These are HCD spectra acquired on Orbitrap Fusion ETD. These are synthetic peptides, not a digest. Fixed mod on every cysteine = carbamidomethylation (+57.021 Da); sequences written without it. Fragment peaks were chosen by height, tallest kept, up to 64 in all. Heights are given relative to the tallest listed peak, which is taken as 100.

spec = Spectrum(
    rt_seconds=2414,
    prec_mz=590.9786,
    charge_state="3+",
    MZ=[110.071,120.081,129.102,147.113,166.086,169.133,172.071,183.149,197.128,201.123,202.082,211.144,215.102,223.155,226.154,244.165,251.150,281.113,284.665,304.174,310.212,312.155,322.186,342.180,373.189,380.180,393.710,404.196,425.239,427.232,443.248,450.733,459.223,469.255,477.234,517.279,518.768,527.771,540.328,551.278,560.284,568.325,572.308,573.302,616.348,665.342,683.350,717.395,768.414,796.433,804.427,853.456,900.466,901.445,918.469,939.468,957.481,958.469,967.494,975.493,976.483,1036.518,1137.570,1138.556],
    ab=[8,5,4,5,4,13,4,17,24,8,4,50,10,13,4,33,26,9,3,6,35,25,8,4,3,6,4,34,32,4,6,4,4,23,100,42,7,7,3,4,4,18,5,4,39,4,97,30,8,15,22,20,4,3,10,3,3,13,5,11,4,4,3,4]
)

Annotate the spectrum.
147.113: y1 +K; 244.165: y2 +P; 404.196: y3 +C; 517.279: y4 +I; 616.348: y5 +V; 717.395: y6 +T; 804.427: y7 +S; 918.469: y8 +N; 975.493: y9 +G; 251.150: b2 +HL; 322.186: b3 +A; 469.255: b4 +F; 568.325: b5 +V; 284.665: b5(2+); 683.350: b6 +D; 342.180: b6(2+); 796.433: b7 +L; 853.456: b8 +G; 427.232: b8(2+); 967.494: b9 +N; 527.771: b10(2+) +S; 129.102: y1-H2O; 226.154: y2-H2O; 393.710: y7-H2O(2+); 900.466: y8-H2O; 901.445: y8-NH3; 450.733: y8-H2O(2+); 957.481: y9-H2O; 958.469: y9-NH3; 304.174: b3-H2O; 665.342: b6-H2O; 1036.518: b10-H2O; 518.768: b10-H2O(2+); 1137.570: b11-H2O; 1138.556: b11-NH3; 223.155: a2; 540.328: a5; 172.071: GN internal; 201.123: TV internal; 202.082: NS internal; 215.102: VD internal; 373.189: VIC internal; 110.071: imm(H); 120.081: imm(F); 976.483: y9 M+1

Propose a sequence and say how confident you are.
HLAFVDLGNSTVICPK, probability 99%

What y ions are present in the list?
y1, y2, y3, y4, y5, y6, y7, y8 and y9.